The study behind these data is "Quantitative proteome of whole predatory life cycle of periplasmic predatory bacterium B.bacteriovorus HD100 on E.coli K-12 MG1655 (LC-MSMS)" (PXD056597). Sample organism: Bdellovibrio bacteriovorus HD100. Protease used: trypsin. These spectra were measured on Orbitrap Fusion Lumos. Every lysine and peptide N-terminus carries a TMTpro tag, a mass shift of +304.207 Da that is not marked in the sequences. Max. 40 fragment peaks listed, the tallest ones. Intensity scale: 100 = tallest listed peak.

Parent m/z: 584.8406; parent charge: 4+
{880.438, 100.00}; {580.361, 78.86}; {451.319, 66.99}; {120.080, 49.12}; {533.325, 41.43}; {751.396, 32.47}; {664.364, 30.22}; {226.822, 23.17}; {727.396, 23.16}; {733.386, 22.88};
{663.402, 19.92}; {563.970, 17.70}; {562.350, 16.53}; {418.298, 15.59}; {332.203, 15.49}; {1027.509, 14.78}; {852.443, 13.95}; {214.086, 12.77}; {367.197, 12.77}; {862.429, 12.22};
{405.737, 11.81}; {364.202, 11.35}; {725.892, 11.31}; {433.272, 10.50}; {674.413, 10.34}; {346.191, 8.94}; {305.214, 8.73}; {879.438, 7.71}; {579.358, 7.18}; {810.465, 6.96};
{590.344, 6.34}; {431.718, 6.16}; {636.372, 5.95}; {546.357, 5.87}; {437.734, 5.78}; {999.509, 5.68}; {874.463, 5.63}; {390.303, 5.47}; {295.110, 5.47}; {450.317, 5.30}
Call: QLQLVSAEDDLAAAKR (confidence 0.60)
Assigned peaks: 226.822 is y3+++, 725.892 is y11++, 433.272 is b1, 546.357 is b2, 674.413 is b3, 305.214 is whole tag